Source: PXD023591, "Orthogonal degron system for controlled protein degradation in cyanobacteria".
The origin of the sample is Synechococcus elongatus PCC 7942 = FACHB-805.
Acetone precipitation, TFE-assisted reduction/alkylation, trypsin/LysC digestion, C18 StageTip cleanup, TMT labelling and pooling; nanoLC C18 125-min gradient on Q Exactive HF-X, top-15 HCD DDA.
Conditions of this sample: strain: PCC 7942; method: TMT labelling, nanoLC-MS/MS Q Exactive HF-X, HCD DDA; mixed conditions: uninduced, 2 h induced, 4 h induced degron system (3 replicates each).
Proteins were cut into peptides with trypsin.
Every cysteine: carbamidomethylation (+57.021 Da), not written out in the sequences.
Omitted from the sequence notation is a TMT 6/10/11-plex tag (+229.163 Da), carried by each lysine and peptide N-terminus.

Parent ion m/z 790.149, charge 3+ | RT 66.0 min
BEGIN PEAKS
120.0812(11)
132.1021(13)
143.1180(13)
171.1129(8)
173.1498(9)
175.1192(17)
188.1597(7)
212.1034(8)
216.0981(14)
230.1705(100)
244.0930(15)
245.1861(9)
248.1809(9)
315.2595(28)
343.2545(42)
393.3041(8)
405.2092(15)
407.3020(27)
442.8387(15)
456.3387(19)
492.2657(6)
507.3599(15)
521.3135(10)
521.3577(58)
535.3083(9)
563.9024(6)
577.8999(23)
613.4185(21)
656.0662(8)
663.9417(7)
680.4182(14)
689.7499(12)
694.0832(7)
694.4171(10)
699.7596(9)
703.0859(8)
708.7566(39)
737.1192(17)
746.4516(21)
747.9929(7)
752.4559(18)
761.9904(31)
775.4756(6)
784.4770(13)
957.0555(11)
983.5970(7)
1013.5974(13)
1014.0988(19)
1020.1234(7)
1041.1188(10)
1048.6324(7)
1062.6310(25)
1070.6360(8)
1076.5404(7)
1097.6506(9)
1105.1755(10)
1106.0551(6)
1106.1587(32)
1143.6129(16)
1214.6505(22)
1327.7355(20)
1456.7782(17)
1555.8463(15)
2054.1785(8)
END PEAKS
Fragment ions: y1+ at 132.10 | y2+ at 245.19 | y11+ at 1143.61 | y12+ at 1214.65 | y13+ at 1327.74 | y14+ at 1456.78 | y15+ at 1555.85 | y16++ at 957.06 | y17++ at 1013.60 | b1+ at 343.25 | b2+ at 456.34 | b3++ at 407.30 | b5++ at 521.36 | b6++ at 577.90 | b7++ at 613.42 | b8++ at 663.94 | b14++ at 983.60 | b16++ at 1062.63 | b10-NH3++ at 761.99 | a1+ at 315.26 | precursor-NH3+++ at 784.48 | internal GL-CO at 143.12 | internal GL at 171.11 | internal PN at 212.10 | internal NT at 216.10 | whole tag at 230.17 | y17++ 13C at 1014.10
Possible peptides: {"IIKVELATGRPNTNTGLL": "very strong, 99%"}
Modified residues: only the fixed ones | Elemental formula: C100[13C]8H188N26[15N]2O30 | Backbone bonds with an ion: 11 of 17 | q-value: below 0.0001 | Order taken from the database: G9-N14, T15-G16